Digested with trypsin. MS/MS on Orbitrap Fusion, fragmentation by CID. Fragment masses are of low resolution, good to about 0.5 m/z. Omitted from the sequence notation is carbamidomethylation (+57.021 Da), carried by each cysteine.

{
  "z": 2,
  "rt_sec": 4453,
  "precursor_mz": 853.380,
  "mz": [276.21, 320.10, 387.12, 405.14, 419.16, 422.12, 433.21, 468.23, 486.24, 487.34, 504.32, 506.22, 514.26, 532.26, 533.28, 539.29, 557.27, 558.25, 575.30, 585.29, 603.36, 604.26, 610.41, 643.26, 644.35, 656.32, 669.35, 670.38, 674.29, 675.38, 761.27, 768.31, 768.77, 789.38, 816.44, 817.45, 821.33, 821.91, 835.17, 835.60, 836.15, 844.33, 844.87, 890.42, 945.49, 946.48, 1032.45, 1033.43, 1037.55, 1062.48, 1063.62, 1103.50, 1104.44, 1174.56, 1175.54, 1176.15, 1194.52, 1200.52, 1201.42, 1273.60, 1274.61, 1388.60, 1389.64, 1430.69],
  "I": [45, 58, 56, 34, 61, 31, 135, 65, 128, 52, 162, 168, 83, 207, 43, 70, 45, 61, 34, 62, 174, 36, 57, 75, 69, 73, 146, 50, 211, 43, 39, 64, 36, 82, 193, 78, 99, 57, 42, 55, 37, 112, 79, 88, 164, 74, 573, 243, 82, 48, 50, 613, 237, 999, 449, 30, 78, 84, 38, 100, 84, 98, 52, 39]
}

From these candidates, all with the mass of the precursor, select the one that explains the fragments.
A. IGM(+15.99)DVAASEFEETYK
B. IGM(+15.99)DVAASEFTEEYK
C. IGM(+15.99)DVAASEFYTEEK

C, IGM(+15.99)DVAASEFYTEEK. Matched b and y ions by option: 16 for A, 16 for B and 21 for C.

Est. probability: 99%
What each peak is: 1174.56 = y10+, 1103.50 = y9+, 1032.45 = y8+, 1175.54 = y10+ isotope, 1033.43 = y8+ isotope, 1104.44 = y9+ isotope, 674.29 = b7+, 532.26 = b5+, 816.44 = y6+, 603.36 = b6+, 506.22 = y4+, 945.49 = y7+, 504.32 = a5+, 669.35 = y5+, 433.21 = b4+, 844.33 = parent-H2O++, 1273.60 = y11+, 1388.60 = y12+, 890.42 = b9+, 1200.52 = b11+, 1274.61 = y11+ isotope, 514.26 = b5-H2O+, 1037.55 = b10+, 817.45 = y6+ isotope, 946.48 = y7+ isotope, 656.32 = b7-H2O+, 768.31 = y13++, 585.29 = b6-H2O+, 387.12 = y3-H2O+, 1389.64 = y12+ isotope, 670.38 = y5+ isotope, 276.21 = y2+, 533.28 = b5+ isotope, 675.38 = b7+ isotope, 1430.69 = b13+, 761.27 = b8+, 1201.42 = b11+ isotope, 604.26 = b6+ isotope, 575.30 = a6+